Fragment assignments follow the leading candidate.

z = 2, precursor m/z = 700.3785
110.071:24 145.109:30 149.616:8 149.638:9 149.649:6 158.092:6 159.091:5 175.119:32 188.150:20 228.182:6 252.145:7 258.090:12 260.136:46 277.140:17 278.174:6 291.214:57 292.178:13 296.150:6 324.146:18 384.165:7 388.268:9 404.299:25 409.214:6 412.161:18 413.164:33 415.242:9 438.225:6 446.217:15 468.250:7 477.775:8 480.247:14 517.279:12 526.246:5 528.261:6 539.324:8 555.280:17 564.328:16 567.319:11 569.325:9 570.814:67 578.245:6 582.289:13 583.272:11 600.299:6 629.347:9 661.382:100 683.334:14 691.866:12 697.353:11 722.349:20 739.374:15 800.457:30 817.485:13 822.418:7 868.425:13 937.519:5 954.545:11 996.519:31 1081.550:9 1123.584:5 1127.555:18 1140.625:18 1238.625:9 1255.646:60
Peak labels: y1 +K(+144.10) at 291.214 | y2 +L at 404.299 | y3 +C(+57.02) at 564.328 | y4 +P at 661.382 | y5 +R at 817.485 | y6 +H at 954.545 | y6++ at 477.775 | y7 +W at 1140.625 | y7++ at 570.814 | b1 +(+144.10)-D at 260.136 | b2 +W at 446.217 | b3 +H at 583.272 | b4 +R at 739.374 | b7++ +PC(+57.02)L at 555.280 | y5-NH3 at 800.457 | y6-NH3 at 937.519 | y7-NH3 at 1123.584 | b4-NH3 at 722.349 | precursor-NH3++ at 691.866 | PC(+57.02) internal at 258.090 | WH-CO internal at 296.150 | WH internal at 324.146 | WHR internal at 480.247 | imm. H at 110.071 | imm. W at 159.091 | cleaved tag at 145.109
Peptide call: (+144.10)-DWHRPC(+57.02)LK(+144.10) - 99%
Formula: C57[13C]6H98N18[15N]2O14S; Calculated monoisotopic mass: 1398.7434 Da; Mass error: -0.7 ppm; Intensity explained: 55%; Cleavages seen: 7 of 7; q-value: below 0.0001; Protein: Cysteine-rich protein 1 (Crip1, P63254); Position in protein: 23-30; Protein's organism: Mus musculus; Stretches of unproven order: none

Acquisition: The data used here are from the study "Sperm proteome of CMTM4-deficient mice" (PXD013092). The sample material stems from Mus musculus. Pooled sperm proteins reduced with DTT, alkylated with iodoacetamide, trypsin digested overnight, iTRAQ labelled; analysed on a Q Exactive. The sample: material: sperm; itraq mix: Cmtm4 knockout and wild type. Proteolysis: trypsin. The experiment used Q Exactive as its mass spectrometer.